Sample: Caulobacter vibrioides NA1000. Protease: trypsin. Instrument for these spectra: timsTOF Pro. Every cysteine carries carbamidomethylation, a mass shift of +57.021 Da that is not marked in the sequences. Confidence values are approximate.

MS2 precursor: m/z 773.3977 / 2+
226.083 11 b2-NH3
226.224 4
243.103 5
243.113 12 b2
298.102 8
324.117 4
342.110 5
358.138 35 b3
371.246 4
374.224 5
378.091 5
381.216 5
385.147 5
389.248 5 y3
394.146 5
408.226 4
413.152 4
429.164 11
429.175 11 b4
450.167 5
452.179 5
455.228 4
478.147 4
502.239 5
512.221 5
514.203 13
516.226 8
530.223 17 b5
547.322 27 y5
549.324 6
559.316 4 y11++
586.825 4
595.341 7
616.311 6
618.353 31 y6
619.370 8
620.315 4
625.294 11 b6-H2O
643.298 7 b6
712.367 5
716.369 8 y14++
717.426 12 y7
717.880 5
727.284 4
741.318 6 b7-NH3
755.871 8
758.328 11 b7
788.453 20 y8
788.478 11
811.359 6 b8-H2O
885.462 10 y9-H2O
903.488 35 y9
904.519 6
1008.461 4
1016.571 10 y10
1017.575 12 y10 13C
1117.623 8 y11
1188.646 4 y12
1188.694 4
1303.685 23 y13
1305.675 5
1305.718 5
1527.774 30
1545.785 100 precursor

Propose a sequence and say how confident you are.
- NQDATIDAVASANKK	confident

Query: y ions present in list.
y3, y5, y6, y7, y8, y9, y10, y11, y12, y13 and y14.